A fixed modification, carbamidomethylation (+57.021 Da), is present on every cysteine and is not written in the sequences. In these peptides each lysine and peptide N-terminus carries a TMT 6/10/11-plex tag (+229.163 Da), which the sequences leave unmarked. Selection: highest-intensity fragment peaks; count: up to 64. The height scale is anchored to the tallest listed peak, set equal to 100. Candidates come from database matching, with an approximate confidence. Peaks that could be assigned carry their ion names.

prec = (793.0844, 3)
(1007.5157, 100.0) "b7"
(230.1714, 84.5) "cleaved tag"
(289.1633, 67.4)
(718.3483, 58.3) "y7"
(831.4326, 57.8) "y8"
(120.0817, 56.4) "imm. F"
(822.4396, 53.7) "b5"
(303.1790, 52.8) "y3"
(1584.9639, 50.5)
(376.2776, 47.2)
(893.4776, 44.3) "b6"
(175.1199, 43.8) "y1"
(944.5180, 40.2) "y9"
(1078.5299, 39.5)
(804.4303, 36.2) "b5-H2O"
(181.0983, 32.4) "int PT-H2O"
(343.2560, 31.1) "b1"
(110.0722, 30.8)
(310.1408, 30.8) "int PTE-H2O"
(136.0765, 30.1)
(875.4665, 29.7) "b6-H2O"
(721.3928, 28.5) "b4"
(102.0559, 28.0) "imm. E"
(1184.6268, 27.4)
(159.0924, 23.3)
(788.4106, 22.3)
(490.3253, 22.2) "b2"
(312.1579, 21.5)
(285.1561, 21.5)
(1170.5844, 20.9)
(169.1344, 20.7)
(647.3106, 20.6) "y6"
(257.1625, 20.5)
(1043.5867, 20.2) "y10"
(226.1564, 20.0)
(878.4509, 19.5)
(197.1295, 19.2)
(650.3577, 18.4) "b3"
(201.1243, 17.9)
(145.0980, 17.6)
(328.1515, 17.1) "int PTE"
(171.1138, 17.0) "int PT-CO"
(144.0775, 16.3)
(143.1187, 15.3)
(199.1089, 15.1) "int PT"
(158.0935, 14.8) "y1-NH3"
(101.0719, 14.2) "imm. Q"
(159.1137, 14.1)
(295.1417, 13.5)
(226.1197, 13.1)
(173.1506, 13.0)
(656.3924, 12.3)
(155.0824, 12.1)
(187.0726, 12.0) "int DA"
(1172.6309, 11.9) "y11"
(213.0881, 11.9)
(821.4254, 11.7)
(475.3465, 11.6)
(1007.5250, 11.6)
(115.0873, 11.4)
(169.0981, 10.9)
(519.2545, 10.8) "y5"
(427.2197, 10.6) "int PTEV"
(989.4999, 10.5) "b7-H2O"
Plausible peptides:
1) IFCATANPTEVIIAQTDAGR [very strong, 99%]
Elemental formula: C100[13C]4H170N27[15N]O33S; Calculated monoisotopic mass: 2376.2310 Da; Error: +0.1 ppm; Explained intensity: 59%; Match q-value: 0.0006; Protein match: Uncharacterized conserved protein (H16_A0398, Q0KEM3); Residues: 108-127; Species: Cupriavidus necator; Stretches of unproven order: P8-T9, T16-D17, A18-G19

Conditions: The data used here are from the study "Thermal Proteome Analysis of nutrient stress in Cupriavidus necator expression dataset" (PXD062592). Origin (species): Cupriavidus necator H16. Experimental condition: strain: H16; material: cells. The proteins underwent trypsin digestion. Acquisition instrument: Q Exactive. The software merged each recognised isotope cluster into one peak at charge 1.